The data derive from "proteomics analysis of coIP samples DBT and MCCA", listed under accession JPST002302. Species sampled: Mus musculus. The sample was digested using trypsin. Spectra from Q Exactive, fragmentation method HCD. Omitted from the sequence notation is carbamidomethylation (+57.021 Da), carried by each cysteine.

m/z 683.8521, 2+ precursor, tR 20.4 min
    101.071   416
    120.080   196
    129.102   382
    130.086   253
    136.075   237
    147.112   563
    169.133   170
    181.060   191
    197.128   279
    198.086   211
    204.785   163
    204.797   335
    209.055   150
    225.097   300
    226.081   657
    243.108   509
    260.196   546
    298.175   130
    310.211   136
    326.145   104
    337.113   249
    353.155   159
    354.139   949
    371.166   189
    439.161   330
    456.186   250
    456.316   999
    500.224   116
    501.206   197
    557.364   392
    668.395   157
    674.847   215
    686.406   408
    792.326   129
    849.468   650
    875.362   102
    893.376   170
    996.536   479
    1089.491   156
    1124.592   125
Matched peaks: a1 = 101.071, F immonium = 120.080, y1-H2O = 129.102, y1-NH3 = 130.086, Y immonium = 136.075, y1 = 147.112, int PV-CO = 169.133, int PV = 197.128, b2-H2O = 225.097, b2-NH3 = 226.081, b2 = 243.108, y2 = 260.196, int TPV = 298.175, int PVI = 310.211, b3-H2O = 353.155, b3-NH3 = 354.139, b3 = 371.166, y4 = 456.316, b4-H2O = 500.224, b4-NH3 = 501.206, y5 = 557.364, y6-H2O = 668.395, precursor-H2O++ = 674.847, y6 = 686.406, b6-H2O = 792.326, y7 = 849.468, b7-H2O = 893.376, y8 = 996.536, b9-H2O = 1089.491, y9 = 1124.592
First choice: QNQFYETPVIK
Certainty: 0.99
Other candidates: none in contention
PTMs: none
Chemical formula: C63H95N15O19
Calculated monoisotopic mass: 1365.6929 Da
Precursor mass error: -2.4 ppm
Explained intensity: 83%
Bond coverage: 8 of 10
Protein's organism: Mus musculus